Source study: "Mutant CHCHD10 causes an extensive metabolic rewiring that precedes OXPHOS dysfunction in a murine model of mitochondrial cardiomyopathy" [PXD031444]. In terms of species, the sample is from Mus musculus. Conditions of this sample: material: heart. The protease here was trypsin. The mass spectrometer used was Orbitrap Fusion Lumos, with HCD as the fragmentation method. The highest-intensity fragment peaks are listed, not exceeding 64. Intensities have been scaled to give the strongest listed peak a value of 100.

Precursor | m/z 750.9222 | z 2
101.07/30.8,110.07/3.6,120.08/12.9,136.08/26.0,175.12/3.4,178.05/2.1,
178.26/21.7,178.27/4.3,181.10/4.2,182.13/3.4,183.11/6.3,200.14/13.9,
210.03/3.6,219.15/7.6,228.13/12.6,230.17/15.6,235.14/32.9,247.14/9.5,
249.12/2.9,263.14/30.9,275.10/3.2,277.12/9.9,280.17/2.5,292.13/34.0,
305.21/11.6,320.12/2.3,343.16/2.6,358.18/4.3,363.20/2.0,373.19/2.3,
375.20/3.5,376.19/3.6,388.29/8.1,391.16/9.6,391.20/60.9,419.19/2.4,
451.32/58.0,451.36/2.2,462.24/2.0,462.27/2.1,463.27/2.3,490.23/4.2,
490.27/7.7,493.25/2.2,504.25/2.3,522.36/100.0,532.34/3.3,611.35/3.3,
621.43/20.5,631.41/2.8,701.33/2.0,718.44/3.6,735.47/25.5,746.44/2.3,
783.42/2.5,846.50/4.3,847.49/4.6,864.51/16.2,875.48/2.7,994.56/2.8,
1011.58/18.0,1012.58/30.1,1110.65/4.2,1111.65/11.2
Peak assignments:
101.07  Imm-Q
120.08  Imm-F
136.08  Imm-Y
200.14  internal QV-CO
219.15  internal VF-CO
228.13  internal QV
235.14  a2
247.14  internal VF
249.12  internal FE-CO
263.14  b2
277.12  internal FE
292.13  internal YQ
305.21  cleaved tag
343.16  internal ENV
358.18  internal VFE-H2O
363.20  a3
373.19  b3-H2O
375.20  internal QVF
376.19  internal VFE
391.16  internal FEN
391.20  b3
451.32  y1
462.27  a4
490.23  internal VFEN
490.27  b4
504.25  internal QVFE
522.36  y2
621.43  y3
718.44  y4-NH3
735.47  y4
846.50  y5-H2O
847.49  y5-NH3
864.51  y5
994.56  y6-NH3
1011.58  y6
1110.65  y7
Proposed sequence: VYQVFENVAK[TMTpro] (very high)
Formula: C64[13C]7H110N14[15N]2O19
Precursor mass error: -0.7 ppm
Cleavages seen: 8 of 9
Precursor neutral mass: 1499.830 Da
Residues the ladder does not order: V1-Y2